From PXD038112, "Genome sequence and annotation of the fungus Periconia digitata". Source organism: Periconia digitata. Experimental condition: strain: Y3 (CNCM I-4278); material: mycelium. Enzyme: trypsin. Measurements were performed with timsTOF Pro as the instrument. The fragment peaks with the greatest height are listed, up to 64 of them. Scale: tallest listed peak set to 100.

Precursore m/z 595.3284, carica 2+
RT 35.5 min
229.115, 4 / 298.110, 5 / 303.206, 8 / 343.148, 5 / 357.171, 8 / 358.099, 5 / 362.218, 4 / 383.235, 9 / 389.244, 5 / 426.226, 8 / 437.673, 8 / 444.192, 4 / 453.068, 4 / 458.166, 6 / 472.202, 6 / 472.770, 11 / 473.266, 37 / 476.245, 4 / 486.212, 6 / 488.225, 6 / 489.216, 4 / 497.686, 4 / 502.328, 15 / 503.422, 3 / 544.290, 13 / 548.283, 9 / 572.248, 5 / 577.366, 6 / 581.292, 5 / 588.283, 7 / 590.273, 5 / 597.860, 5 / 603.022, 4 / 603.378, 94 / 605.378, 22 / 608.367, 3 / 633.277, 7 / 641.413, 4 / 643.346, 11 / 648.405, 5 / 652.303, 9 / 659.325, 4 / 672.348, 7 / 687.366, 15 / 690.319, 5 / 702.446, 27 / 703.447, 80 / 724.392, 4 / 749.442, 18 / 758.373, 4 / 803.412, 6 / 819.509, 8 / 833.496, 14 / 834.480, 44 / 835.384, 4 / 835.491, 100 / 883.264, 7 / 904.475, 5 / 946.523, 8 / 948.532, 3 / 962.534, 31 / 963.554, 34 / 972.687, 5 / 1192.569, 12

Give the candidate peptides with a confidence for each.
DLQMVTLTLR
Estimated probability: 0.99

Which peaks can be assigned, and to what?
b2 (229.12), b3 (357.17), y3 (389.24), y8-NH3++ (472.77), b4 (488.23), y4 (502.33), y5 (603.38), y6 (702.45), y7 (833.50)

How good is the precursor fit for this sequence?
Computed m/z 595.3341, giving -9.6 ppm error.

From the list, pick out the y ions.
y3, y4, y5, y6 and y7.

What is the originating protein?
Prohibitin (PDIGIT_LOCUS14069, A0A9W4UQ39), residues 82 to 91.